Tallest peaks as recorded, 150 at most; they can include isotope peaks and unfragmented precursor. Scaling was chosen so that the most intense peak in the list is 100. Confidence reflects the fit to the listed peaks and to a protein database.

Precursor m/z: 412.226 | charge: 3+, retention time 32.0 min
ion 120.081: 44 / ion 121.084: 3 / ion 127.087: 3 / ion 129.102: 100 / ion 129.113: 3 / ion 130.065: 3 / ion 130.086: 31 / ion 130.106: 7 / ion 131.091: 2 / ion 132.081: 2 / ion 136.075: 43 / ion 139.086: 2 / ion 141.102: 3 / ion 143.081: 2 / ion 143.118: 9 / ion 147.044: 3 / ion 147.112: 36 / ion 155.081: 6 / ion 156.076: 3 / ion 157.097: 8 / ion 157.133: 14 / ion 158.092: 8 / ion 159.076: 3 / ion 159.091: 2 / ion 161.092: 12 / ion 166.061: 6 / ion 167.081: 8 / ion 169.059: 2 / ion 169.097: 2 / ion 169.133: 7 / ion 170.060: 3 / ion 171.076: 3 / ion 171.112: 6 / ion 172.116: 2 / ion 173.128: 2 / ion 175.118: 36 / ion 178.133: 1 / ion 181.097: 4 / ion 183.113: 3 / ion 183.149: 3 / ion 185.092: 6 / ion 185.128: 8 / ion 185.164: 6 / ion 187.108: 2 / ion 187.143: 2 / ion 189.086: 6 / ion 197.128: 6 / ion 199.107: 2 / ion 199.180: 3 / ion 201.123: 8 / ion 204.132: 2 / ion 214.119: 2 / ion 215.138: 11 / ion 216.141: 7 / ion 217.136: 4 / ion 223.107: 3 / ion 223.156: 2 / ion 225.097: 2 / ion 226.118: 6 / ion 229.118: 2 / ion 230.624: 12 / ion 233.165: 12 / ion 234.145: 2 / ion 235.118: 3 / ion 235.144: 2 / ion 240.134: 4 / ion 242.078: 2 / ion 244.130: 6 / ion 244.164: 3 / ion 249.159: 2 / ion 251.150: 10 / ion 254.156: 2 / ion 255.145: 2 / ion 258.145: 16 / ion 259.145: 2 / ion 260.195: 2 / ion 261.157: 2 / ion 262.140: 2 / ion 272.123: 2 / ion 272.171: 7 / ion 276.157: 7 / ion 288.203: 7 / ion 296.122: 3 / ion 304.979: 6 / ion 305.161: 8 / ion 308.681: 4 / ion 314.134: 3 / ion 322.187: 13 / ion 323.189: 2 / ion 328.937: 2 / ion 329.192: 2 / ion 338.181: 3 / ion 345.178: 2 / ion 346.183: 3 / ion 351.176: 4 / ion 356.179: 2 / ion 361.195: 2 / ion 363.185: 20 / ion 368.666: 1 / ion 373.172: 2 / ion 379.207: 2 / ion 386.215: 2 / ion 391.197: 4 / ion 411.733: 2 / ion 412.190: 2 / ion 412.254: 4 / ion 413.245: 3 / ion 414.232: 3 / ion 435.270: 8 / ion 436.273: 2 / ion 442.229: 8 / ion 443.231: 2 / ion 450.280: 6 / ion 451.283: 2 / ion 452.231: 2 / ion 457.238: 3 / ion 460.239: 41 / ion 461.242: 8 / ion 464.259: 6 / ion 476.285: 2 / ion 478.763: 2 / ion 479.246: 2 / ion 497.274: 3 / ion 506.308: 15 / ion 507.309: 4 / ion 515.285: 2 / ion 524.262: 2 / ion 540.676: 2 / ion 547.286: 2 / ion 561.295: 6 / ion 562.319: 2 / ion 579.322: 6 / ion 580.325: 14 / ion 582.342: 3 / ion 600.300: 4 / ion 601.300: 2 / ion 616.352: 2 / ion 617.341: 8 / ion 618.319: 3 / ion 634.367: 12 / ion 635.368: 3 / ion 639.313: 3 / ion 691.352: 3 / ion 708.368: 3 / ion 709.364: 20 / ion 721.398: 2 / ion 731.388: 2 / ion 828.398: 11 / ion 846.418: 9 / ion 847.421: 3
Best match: IFKDLGTPSEK (confident)
Modifications: none
Chemical formula: C56H91N13O18
Bond coverage: 9 of 10
From protein: Cyclin-dependent kinase 11B (Cdk11b, P24788)
Protein positions: 639-649
Stretches of unproven order: I1-F2
Fragment ions: imm(F) (120.08) | imm(F) 13C (121.08) | y1-H2O (129.10) | y1-NH3 (130.09) | y1-NH3 13C (131.09) | y1 (147.11) | y4^2 (230.62) | a2 (233.17) | b4-NH3^2 (244.13) | y2-H2O (258.15) | y2-H2O 13C (259.15) | b2 (261.16) | y2 (276.16) | int. PSE-H2O (296.12) | int. PSE (314.13) | y3-H2O (345.18) | y3 (363.19) | int. FKD (391.20) | int. KDLG (414.23) | y4-H2O (442.23) | y4-H2O 13C (443.23) | y4 (460.24) | y4 13C (461.24) | y9-H2O^2 (478.76) | y9-NH3^2 (479.25) | y5 (561.30) | y6-H2O (600.30) | y6-H2O 13C (601.30) | y6 (618.32) | y7 (731.39) | y8-H2O (828.40) | y8 (846.42) | y8 13C (847.42)

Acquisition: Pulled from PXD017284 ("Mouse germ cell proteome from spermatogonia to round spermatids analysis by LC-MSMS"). Organism of origin: Mus musculus. Protein digestion was performed with trypsin. The measurements used Q Exactive HF as the mass spectrometer and HCD for fragmentation.